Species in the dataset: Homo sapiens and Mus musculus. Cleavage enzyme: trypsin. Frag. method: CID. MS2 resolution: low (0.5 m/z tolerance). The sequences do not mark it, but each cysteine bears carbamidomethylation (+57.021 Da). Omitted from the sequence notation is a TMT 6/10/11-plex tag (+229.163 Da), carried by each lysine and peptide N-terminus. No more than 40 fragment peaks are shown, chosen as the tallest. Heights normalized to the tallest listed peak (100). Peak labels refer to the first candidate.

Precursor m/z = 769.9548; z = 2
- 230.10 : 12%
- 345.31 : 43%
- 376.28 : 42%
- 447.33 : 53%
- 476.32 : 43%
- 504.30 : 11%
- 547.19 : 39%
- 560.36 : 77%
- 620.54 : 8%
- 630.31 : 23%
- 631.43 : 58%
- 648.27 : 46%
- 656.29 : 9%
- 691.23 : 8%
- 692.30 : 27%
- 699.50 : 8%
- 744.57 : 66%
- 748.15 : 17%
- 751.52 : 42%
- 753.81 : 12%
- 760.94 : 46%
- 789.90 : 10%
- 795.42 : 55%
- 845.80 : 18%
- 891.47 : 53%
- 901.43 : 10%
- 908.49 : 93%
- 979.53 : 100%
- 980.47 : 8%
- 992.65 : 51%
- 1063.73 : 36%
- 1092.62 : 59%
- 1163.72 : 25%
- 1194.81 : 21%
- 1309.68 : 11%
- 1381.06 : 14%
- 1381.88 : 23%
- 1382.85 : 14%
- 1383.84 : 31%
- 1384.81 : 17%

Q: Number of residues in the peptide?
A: 10 residues long.

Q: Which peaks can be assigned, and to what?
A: y1+ +K = 376.28 | y2+ +A = 447.33 | y3+ +L = 560.36 | y4+ +A = 631.43 | y5+ +L = 744.57 | y6+ +F = 891.47 | y7+ +T = 992.65 | y8+ +A = 1063.73 | y9+ +M = 1194.81 | b1+ +D = 345.31 | b2+ +M = 476.32 | b3+ +A = 547.19 | b4+ +T = 648.27 | b5+ +F = 795.42 | b6+ +L = 908.49 | b7+ +A = 979.53 | b8+ +L = 1092.62 | b9+ +A = 1163.72 | b4-H2O+ = 630.31 | a4+ = 620.54 | precursor-H2O++ = 760.94 | b7+ 13C = 980.47

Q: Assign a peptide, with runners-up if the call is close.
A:
1. DMATFLALAK - 0.99